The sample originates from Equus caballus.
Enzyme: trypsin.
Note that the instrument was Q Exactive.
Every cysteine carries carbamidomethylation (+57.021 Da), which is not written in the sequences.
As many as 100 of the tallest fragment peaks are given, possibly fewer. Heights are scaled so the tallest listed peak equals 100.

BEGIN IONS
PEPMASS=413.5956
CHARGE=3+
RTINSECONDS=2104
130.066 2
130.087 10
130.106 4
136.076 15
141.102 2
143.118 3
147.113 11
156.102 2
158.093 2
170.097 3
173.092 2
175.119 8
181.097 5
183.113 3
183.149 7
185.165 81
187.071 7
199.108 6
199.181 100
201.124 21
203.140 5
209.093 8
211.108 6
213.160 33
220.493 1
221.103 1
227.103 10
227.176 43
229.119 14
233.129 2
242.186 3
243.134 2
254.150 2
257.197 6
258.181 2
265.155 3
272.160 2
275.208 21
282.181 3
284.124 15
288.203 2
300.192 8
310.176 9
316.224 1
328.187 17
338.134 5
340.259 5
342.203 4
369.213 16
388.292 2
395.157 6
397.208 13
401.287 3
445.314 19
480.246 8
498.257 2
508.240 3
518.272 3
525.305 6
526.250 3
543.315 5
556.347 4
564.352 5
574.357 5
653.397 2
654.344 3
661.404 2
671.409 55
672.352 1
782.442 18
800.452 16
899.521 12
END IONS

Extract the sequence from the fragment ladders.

With m/z 413.5956 and charge 3+, the precursor has a neutral mass of 1237.765 Da.

y series (read from the C-terminus; start 19.018, water plus a proton):
y1 147.113: +128.095 = K
y2 275.208: +128.095 = K
y3 388.292: +113.084 = L/I
y4 445.314: +57.022 = G
y5 574.357: +129.043 = E
y6 671.409: +97.052 = P
y7 800.452: +129.043 = E
y8 899.521: +99.069 = V
From the final y ion to the whole peptide (MH+): 339.25 = an unassigned stretch

b ladder (N-terminus first), start = proton (1.007):
b2 227.176: +226.169 = maybe L/I + L/I
b3 340.259: +113.083 = L/I

That gives {226.169}LVEPEGLKK; these steps do not settle the rest. Any L could be I.

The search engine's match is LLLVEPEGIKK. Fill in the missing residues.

Gap 226.169 -> LL (226.168)
The peptide's calculated mass is 1237.765 Da.

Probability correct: 0.99
Peak annotations: 199.181: a2 | 185.165: int(LV-CO) | 671.409: y6 | 227.176: b2 | 213.160: int(LV) | 275.208: y2 | 201.124: int(VE-CO) | 445.314: y4 | 782.442: y7-H2O | 800.452: y7 | 284.124: int(PEG) | 229.119: int(VE) | 397.208: int(PEGI) | 899.521: y8 | 147.113: y1 | 130.087: y1-NH3 | 227.103: int(EP) | 209.093: int(EP-H2O) | 187.071: int(EG) | 211.108: int(VE-H2O) | 525.305: int(PEGIK) | 199.108: int(EP-CO) | 257.197: y2-H2O | 574.357: y5 | 340.259: b3 | 342.203: int(LVE) | 556.347: y5-H2O | 242.186: int(IK) | 653.397: y6-H2O | 388.292: y3 | 258.181: y2-NH3